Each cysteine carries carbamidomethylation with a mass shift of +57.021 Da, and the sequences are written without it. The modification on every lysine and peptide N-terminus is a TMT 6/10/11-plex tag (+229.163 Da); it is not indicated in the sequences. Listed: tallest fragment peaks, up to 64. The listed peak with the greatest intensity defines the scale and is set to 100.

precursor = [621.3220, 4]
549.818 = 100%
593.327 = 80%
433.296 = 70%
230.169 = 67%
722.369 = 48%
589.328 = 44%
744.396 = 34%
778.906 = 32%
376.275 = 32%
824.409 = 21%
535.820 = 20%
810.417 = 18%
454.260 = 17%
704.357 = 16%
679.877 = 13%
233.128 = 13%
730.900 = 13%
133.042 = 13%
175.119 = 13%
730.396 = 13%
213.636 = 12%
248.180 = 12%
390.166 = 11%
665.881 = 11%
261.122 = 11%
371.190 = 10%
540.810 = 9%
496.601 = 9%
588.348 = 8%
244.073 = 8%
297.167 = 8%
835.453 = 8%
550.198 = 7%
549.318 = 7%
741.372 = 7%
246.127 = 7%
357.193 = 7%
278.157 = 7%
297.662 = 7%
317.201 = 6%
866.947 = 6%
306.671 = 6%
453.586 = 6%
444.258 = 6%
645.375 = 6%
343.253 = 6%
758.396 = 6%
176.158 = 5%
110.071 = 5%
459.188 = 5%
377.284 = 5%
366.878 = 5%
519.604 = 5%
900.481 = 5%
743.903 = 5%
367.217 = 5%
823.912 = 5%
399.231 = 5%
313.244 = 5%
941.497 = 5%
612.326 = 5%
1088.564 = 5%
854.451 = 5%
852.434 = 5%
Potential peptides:
1. SHTGEKPYECIECGK (confidence 99%)
Modified residues: only the fixed ones
Calculated monoisotopic mass: 2481.2601 Da
Intensity explained: 68%
Bonds covered: 14 of 14
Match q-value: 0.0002
Organism: Mus musculus
Precursor neutral mass: 2481.259 Da
Order not fixed by the main ion series: none
Matched peaks:
- 110.071: imm(H)
- 133.042: imm(C(cam))
- 230.169: tag ion
- 233.128: PY-CO internal
- 261.122: PY internal
- 278.157: b3^2
- 297.167: y3^2
- 297.662: b4-H2O^2
- 306.671: b4^2
- 317.201: b1
- 366.878: b6^3
- 371.190: b5^2
- 376.275: y1
- 390.166: PYE internal
- 399.231: b7^3
- 433.296: y2
- 453.586: b8^3
- 454.260: b2
- 496.601: b9^3
- 540.810: b6-H2O^2
- 549.818: b6^2
- 550.198: PYEC internal
- 593.327: y3
- 612.326: b4
- 645.375: TGEK internal
- 679.877: b8^2
- 704.357: y4-H2O
- 722.369: y4
- 741.372: b5
- 744.396: b9^2
- 824.409: b10^2
- 835.453: y5

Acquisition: Organisms in this study: Homo sapiens and Mus musculus. Experimental condition: method: TMT isobaric labelling, high pH reversed-phase fractionation, nanoLC-MS/MS DDA; fraction: fraction 10. Cleaved with trypsin. Peptide fragmentation: HCD.